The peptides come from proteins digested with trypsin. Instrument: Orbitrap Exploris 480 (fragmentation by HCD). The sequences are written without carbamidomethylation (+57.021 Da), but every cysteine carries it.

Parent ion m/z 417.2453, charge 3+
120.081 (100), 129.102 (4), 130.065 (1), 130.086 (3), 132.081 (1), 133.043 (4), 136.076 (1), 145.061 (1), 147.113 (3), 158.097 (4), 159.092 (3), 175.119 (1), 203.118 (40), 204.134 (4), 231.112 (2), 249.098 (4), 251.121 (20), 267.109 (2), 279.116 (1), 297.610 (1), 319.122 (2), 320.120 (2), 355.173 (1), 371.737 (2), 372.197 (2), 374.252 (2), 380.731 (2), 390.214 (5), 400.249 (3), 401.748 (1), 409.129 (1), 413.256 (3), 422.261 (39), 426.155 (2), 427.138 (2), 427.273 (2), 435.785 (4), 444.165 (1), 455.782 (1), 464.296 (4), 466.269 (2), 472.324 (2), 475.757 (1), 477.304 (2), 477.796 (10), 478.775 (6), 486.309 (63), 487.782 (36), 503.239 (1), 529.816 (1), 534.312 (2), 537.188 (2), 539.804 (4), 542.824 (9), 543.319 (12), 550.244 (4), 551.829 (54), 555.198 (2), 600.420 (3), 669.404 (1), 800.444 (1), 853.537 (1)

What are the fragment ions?
120.081 (imm. F); 129.102 (y1-H2O); 130.086 (y1-NH3); 147.113 (y1); 251.121 (a2); 279.116 (b2); 372.197 (TNR internal); 374.252 (y3); 427.273 (y7-NH3++); 435.785 (y7++); 477.304 (y8-H2O++); 477.796 (y8-NH3++); 486.309 (y8++); 503.239 (MTNR internal); 542.824 (y9-H2O++); 543.319 (y9-NH3++); 551.829 (y9++); 600.420 (y5); 853.537 (y7-NH3)

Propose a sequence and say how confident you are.
FMTNRLLARK
Confidence: very strong

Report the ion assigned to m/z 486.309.
The peak at m/z 486.309 comes from y8++, that is, the last 8 residues (TNRLLARK), charge 2+.

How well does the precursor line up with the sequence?
We calculate m/z 417.2448, so the error is +1.3 ppm.

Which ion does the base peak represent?
The ion at m/z 120.081 is imm. F, corresponding to the immonium ion of phenylalanine.